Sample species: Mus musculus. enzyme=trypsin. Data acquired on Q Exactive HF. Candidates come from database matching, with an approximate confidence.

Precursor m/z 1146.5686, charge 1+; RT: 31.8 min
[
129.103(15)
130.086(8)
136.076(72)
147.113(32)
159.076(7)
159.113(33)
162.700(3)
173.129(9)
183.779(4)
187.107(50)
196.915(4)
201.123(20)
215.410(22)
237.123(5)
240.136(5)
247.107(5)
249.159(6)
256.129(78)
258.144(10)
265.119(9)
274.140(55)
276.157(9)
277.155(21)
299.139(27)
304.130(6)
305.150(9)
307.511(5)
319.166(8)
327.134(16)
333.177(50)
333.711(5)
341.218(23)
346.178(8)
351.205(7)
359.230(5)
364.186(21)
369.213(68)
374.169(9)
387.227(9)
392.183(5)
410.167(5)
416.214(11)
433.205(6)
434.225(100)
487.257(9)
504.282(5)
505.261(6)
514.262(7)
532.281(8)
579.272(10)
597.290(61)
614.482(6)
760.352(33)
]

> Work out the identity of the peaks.
147.113 y1 +K, 276.157 y2 +E, 333.177 y3 +G, 434.225 y4 +T, 597.290 y5 +Y, 760.352 y6 +Y, 187.107 b2 +SV, 274.140 b3 +S, 387.227 b4 +L, 129.103 y1-H2O, 258.144 y2-H2O, 416.214 y4-H2O, 579.272 y5-H2O, 532.281 b5-H2O, 159.113 a2, 359.230 a4, 159.076 internal TG, 173.129 internal SL-CO, 201.123 internal SL, 237.123 internal YT-CO, 247.107 internal YT-H2O, 249.159 internal LY-CO, 265.119 internal YT, 277.155 internal LY, 299.139 internal YY-CO, 327.134 internal YY, 346.178 internal SLY-H2O, 364.186 internal SLY, 136.076 immonium Y

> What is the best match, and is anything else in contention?
SVSLYYTGEK (99%)

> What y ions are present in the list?
y1, y2, y3, y4, y5 and y6.

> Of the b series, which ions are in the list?
b2, b3 and b4.

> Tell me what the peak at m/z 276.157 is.
The annotation at m/z 276.157 is y2, which stands for the last 2 residues (EK), charge 1+.